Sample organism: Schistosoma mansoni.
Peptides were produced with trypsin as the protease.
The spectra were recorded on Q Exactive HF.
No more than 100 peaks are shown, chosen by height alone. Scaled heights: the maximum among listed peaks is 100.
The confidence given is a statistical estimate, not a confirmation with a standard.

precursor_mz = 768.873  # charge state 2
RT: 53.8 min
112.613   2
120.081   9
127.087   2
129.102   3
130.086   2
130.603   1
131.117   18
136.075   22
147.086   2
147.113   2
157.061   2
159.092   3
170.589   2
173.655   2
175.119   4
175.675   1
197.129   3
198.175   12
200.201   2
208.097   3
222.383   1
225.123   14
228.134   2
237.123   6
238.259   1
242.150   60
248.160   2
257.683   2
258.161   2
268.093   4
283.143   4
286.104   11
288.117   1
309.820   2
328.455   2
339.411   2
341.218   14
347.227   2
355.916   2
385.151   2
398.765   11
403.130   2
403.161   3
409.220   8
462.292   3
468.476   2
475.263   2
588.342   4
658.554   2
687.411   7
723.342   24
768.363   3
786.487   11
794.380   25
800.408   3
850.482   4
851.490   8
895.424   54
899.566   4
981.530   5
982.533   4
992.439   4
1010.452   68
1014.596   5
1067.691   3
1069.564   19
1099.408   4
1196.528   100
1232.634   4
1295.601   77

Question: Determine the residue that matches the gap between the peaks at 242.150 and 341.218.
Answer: The gap is 99.068, which matches valine (V), residue mass 99.068.

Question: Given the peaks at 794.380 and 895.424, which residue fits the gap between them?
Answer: The observed gap, 101.044, agrees with the residue mass of threonine (T), 101.048.

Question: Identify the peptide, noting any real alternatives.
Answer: LQVWDTAGQESFR - 99%

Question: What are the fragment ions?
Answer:
- immonium F, 120.081
- immonium W, 159.092
- y1, 175.119
- b2-17, 225.123
- int(QV), 228.134
- b2, 242.150
- int(DTA), 288.117
- b3, 341.218
- int(WDT-18), 385.151
- int(WDT), 403.161
- y3, 409.220
- y6, 723.342
- y7, 794.380
- y8, 895.424
- y9-18, 992.439
- y9, 1010.452
- y10, 1196.528
- y11, 1295.601

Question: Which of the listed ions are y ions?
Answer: y1, y3, y6, y7, y8, y9, y10 and y11.

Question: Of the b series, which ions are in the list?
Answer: b2 and b3.

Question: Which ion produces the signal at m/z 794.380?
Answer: m/z 794.380 is due to y7, that is, the last 7 residues (AGQESFR), charge 1+.